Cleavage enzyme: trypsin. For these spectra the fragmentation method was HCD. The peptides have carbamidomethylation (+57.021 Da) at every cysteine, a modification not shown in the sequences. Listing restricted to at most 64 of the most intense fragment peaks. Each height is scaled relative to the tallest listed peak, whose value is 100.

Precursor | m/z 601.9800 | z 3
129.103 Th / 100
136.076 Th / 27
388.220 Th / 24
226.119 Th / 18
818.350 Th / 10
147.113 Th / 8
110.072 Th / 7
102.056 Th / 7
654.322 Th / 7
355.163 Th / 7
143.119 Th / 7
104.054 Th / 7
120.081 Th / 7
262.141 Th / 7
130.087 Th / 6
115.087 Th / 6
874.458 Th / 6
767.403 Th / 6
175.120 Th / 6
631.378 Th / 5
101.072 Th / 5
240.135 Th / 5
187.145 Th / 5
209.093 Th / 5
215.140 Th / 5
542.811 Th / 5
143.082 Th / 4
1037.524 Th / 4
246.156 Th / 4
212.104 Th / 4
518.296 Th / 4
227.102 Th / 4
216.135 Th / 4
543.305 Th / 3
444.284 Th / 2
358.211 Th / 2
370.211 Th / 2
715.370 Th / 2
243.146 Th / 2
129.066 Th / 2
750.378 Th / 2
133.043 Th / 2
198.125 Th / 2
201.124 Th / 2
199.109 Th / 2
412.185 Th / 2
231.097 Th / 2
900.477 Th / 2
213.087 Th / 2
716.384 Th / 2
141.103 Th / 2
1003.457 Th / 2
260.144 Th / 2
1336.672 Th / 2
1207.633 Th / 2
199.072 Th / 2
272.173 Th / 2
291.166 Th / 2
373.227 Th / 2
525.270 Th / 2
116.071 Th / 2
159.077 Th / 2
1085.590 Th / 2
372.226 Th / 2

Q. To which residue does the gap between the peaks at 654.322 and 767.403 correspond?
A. They sit 113.081 apart, and that matches leucine or isoleucine (L/I) (residue mass 113.084).

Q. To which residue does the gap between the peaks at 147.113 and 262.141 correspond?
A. A residue mass of 115.027, that of aspartate (D), matches the observed gap of 115.028.

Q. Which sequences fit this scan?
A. KNPQEGLYNELQKDK
How sure: 99%

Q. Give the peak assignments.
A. {"147.113": "y1", "262.141": "y2", "518.296": "y4", "631.378": "y5", "874.458": "y7", "1037.524": "y8", "1207.633": "y10", "1336.672": "y11", "243.146": "b2", "654.322": "b6", "767.403": "b7", "129.103": "y1-H2O", "130.087": "y1-NH3", "372.226": "y3-H2O", "226.119": "b2-NH3", "750.378": "b7-NH3", "355.163": "int(PQE)", "412.185": "int(PQEG)", "525.270": "int(PQEGL)", "101.072": "immonium Q", "102.056": "immonium E", "136.076": "immonium Y"}

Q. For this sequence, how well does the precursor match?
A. Error +1.0 ppm vs. calculated m/z 601.9794.

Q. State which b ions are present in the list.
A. b2, b6 and b7.

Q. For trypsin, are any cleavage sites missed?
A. 2, on the C-terminal side of K1 and K13.

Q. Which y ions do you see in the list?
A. y1, y2, y4, y5, y7, y8, y10 and y11.